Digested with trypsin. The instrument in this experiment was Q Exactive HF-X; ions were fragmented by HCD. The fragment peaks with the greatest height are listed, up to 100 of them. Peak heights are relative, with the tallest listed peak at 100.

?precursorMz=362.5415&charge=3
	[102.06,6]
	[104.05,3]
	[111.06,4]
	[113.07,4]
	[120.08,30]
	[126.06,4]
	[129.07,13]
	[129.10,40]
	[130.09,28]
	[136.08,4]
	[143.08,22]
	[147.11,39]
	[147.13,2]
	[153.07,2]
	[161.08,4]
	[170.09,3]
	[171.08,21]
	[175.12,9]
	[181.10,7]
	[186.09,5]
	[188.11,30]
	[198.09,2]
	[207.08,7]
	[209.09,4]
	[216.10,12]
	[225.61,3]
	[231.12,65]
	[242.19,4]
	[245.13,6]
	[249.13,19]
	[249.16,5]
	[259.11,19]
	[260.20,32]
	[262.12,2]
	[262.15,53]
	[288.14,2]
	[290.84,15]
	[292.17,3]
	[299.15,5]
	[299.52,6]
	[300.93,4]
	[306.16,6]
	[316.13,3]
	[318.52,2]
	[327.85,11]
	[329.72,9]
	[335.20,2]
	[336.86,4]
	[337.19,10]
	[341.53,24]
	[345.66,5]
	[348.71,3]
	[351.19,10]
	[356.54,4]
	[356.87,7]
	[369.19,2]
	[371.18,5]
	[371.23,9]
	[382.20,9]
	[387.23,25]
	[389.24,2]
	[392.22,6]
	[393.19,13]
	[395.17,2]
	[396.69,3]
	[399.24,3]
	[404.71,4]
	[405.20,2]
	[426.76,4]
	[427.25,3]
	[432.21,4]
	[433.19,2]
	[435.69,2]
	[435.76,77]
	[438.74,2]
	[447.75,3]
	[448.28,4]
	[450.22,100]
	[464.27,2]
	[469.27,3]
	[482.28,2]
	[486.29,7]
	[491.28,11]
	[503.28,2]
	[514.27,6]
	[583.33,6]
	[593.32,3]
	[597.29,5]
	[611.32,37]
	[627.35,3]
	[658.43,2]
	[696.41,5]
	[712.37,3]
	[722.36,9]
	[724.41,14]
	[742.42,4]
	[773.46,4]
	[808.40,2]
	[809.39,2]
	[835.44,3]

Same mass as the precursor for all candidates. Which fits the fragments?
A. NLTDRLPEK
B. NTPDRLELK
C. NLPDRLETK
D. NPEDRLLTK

Option: B; peptide: NTPDRLELK. The matched b and y ions number 2 for A, 10 for B, 2 for C and 2 for D.

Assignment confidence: very high, 99%
Peak identities: 102.06 -> imm. E, 129.10 -> y1-H2O, 130.09 -> y1-NH3, 147.11 -> y1, 188.11 -> a2, 198.09 -> b2-H2O, 216.10 -> b2, 242.19 -> y2-H2O, 260.20 -> y2, 290.84 -> y7^3, 329.72 -> y5^2, 356.54 -> prec-H2O^3, 356.87 -> prec-NH3^3, 369.19 -> internal PDR, 371.23 -> y3-H2O, 387.23 -> y6^2, 389.24 -> y3, 399.24 -> internal RLE, 404.71 -> b7-H2O^2, 405.20 -> b7-NH3^2, 426.76 -> y7-H2O^2, 427.25 -> y7-NH3^2, 435.76 -> y7^2, 482.28 -> internal PDRL, 486.29 -> y8^2, 514.27 -> internal DRLE, 611.32 -> internal PDRLE, 658.43 -> y5, 724.41 -> internal PDRLEL, 773.46 -> y6, 808.40 -> b7-H2O, 809.39 -> b7-NH3